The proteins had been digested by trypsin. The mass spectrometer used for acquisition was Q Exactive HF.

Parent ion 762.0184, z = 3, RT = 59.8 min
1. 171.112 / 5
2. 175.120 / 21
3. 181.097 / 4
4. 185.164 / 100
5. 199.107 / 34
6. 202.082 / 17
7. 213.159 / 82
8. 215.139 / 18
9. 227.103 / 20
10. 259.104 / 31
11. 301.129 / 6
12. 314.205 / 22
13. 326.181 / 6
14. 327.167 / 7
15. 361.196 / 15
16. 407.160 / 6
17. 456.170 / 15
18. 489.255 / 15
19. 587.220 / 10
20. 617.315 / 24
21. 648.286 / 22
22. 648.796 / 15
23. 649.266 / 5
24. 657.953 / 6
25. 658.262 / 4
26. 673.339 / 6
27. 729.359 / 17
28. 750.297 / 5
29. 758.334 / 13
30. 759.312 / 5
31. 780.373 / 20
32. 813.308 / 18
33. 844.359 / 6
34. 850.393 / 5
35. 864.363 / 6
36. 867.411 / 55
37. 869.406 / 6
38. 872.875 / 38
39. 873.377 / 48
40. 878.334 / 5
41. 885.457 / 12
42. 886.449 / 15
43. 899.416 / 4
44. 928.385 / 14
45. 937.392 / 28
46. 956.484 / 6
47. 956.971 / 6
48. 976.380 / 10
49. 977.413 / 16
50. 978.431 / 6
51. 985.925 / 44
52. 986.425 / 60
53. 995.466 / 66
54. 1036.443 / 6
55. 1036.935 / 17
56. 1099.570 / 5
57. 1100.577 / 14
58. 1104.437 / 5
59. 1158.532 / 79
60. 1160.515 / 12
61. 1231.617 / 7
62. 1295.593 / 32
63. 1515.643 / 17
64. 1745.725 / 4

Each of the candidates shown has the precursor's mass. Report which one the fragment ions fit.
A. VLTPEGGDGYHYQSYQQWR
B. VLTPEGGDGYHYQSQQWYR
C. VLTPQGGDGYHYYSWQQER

Answer: A

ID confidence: confident
Peak assignments: 175.12 = y1, 361.20 = y2, 489.26 = y3, 617.32 = y4, 780.37 = y5, 867.41 = y6, 995.47 = y7, 1158.53 = y8, 1295.59 = y9, 758.33 = y11++, 844.36 = y13++, 872.88 = y14++, 937.39 = y15++, 985.93 = y16++, 1036.44 = y17++, 213.16 = b2, 314.21 = b3, 850.39 = y6-NH3, 978.43 = y7-NH3, 864.36 = y14-NH3++, 928.39 = y15-H2O++, 977.41 = y16-NH3++, 185.16 = a2, 171.11 = TP-CO internal, 181.10 = TP-H2O internal, 199.11 = TP internal, 215.14 = LT internal, 227.10 = PE internal, 301.13 = YH internal, 456.17 = PEGGD internal, 873.38 = y14++ M+1, 986.43 = y16++ M+1